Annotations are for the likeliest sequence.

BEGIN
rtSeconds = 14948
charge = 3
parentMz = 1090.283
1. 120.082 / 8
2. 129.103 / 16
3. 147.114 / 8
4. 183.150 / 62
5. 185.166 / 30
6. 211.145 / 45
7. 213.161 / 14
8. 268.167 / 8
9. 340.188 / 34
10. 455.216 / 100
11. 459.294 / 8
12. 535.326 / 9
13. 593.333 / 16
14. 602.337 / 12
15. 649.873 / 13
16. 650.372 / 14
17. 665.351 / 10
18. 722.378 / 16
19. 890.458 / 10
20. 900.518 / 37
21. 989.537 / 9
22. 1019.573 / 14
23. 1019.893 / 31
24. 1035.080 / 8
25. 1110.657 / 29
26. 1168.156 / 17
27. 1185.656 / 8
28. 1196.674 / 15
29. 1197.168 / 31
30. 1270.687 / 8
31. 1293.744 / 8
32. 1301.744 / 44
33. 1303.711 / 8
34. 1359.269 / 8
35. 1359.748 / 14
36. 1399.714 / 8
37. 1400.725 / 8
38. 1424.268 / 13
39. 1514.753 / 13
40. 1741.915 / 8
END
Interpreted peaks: 455.216 is PLED internal | 1301.744 is y24 2+ | 900.518 is y8 | 340.188 is PLE internal | 1197.168 is y22 2+ iso1 | 185.166 is a2 | 1110.657 is y10 | 1168.156 is y21 2+ | 129.103 is y1-H2O | 1196.674 is y22 2+ | 213.161 is b2 | 1514.753 is y13 | 665.351 is PLEDPL internal | 535.326 is PLGPAV internal | 147.114 is y1 | 459.294 is y4 | 1270.687 is y11 | 1400.725 is y12 iso1 | 1399.714 is y12 | 268.167 is PLG internal
Call: VIPLEDPLGPAVITLLLDEC(+57.02)PLPTKDALQK
Match probability: 0.90
Matched intensity: 58% | Cleavages seen: 11 of 29 | Protein: RING finger and SPRY domain-containing protein 1 (RSPRY1, Q96DX4) | Order not fixed by the main ion series: V1-I2, P3-D6, P7-L8, P10-L17, P21-L22, P23-D26, A27-Q29

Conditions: The sample originates from Homo sapiens. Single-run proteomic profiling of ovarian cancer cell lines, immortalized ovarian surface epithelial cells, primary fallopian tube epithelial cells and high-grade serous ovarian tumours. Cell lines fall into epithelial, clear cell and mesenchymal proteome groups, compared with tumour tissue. Conditions of this sample: material: cell line; strain: IOSE397. The proteins underwent trypsin digestion. Method used for fragmentation: HCD.